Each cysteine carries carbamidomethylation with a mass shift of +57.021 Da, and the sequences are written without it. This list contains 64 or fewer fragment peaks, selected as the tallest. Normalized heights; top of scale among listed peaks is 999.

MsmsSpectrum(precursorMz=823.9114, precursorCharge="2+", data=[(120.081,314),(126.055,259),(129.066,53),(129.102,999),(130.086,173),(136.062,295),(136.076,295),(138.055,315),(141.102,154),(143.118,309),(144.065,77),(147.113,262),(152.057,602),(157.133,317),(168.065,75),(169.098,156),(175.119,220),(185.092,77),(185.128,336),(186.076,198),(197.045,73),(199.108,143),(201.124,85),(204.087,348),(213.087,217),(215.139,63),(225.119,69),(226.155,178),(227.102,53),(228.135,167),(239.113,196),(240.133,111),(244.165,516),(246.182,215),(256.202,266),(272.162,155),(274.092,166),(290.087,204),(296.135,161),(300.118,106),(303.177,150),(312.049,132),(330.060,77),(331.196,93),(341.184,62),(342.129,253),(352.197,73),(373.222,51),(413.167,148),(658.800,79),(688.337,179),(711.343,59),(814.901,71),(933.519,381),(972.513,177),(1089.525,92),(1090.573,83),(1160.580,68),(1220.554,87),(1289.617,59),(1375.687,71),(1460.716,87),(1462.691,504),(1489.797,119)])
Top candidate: AISPDKDNFHFEVK (90%)
PTMs: none; Mass error: -1.1 ppm; Matched intensity: 35%; Backbone bonds with an ion: 4 of 13; From protein: NAD(P) transhydrogenase, mitochondrial (Nnt, Q61941); Organism: Mus musculus; Precursor neutral mass: 1645.808 Da; Residues whose order the peaks leave open: A1-I2, P4-E12
Matched peaks: y1 at 147.113, y2 at 246.182, y11 at 1375.687, y11++ at 688.337, y12 at 1462.691, b2 at 185.128, b3 at 272.162, y1-H2O at 129.102, y1-NH3 at 130.086, a2 at 157.133, a3 at 244.165, precursor-H2O++ at 814.901, internal SPD at 300.118, internal PDK at 341.184, F immonium at 120.081

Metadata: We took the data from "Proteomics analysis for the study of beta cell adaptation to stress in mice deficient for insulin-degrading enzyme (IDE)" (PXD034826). The biological material was derived from Mus musculus. The sample: strain: NOD; material: pancreatic islets. The enzyme used for digestion was trypsin. Acquisition was done on timsTOF. These are deconvoluted peaks, so an ion of higher charge, the precursor included, can appear at its 1+ m/z.